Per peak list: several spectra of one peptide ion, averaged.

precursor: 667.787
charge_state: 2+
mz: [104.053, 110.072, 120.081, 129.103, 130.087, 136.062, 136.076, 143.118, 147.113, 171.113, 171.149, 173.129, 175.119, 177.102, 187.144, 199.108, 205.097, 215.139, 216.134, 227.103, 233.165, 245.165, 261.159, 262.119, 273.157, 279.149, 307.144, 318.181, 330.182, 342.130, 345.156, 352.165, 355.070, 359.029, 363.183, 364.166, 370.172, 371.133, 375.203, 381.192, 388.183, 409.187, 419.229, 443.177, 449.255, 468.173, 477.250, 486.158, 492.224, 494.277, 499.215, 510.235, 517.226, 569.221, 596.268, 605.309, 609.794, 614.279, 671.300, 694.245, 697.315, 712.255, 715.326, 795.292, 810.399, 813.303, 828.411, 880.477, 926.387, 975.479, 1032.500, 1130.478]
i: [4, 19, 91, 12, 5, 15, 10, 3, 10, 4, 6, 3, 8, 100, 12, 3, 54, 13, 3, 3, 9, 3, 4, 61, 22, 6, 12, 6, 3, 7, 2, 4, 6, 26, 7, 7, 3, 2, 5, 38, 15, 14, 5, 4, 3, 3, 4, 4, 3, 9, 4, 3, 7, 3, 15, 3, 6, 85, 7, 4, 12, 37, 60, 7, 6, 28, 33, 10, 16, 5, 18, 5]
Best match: GFGFITPEDGS(+79.97)K, 99%
Molecular formula: C57H84N13O22P
Theoretical neutral mass: 1333.5591 Da
Cleavages seen: 8 of 11
Source protein: Cold shock-like protein CspE (cspE, P0A972)
Location: 16-27
Taxon: Escherichia coli
Order not fixed by the main ion series: G1-F2, P7-E8, G10-S11
Fragment ions: 147.113 is y1, 371.133 is y3, 486.158 is y4, 712.255 is y6, 813.303 is y7, 926.387 is y8, 1130.478 is y10, 205.097 is b2, 262.119 is b3, 409.187 is b4, 129.103 is y1-H2O, 130.087 is y1-NH3, 216.134 is y2-H3PO4, 273.157 is y3-H3PO4, 388.183 is y4-H3PO4, 517.226 is y5-H3PO4, 614.279 is y6-H3PO4, 694.245 is y6-H2O, 715.326 is y7-H3PO4, 795.292 is y7-H2O, 828.411 is y8-H3PO4, 975.479 is y9-H3PO4, 1032.500 is y10-H3PO4, 605.309 is b6-H2O, 177.102 is a2, 381.192 is a4, 171.113 is internal-TP-CO, 187.144 is internal-IT-CO, 199.108 is internal-TP, 215.139 is internal-IT, 227.103 is internal-PE, 233.165 is internal-FI-CO, 261.159 is internal-FI, 318.181 is internal-GFI, 342.130 is internal-PED, 352.165 is internal-FGF, 419.229 is internal-GFIT, 443.177 is internal-TPED, 120.081 is imm F

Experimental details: organism=Escherichia coli. The fragmentation method was HCD.